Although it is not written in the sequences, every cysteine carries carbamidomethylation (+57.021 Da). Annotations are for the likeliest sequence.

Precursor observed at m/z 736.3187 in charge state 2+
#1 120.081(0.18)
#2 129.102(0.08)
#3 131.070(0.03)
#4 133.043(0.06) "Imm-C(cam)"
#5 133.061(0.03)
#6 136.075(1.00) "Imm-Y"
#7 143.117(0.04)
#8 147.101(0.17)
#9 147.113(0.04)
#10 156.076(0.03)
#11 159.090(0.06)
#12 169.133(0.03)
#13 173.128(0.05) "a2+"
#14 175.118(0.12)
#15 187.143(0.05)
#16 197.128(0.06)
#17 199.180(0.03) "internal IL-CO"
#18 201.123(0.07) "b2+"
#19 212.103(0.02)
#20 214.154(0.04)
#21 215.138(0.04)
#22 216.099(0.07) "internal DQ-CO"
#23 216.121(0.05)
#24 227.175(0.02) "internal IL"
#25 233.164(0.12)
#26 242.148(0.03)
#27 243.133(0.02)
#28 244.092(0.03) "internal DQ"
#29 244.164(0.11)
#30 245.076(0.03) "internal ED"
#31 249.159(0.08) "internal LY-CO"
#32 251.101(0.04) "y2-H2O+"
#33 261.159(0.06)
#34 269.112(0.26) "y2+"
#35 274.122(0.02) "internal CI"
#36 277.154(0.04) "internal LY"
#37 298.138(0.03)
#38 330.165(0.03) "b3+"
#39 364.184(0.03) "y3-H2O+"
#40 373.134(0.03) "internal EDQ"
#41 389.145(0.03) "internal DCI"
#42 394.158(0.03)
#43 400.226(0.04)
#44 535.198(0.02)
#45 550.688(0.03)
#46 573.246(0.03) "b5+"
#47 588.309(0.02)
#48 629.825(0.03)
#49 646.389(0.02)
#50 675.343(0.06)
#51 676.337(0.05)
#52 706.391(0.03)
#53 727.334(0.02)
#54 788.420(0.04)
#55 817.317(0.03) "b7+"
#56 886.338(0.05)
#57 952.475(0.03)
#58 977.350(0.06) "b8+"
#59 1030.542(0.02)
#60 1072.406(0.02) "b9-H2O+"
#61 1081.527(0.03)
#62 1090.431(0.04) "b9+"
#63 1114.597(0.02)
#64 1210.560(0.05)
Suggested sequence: LSEDQEDCILYS [99%]
PTMs: only the fixed ones | Monoisotopic mass: 1470.6184 Da | Share of listed intensity explained: 51% | Specificity: one end was not made by the enzyme | Residues the ladder does not order: L1-S2, D4-Q5, E6-D7, Y11-S12

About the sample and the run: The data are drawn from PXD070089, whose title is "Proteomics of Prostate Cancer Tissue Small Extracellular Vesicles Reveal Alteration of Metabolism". This one is from Mus musculus. Conditions of this sample: material: prostate tissue small extracellular vesicles; extract: ultracentrifugation with iodixanol density cushion. The proteins were cleaved with trypsin. Fragmentation: HCD; instrument: Q Exactive HF.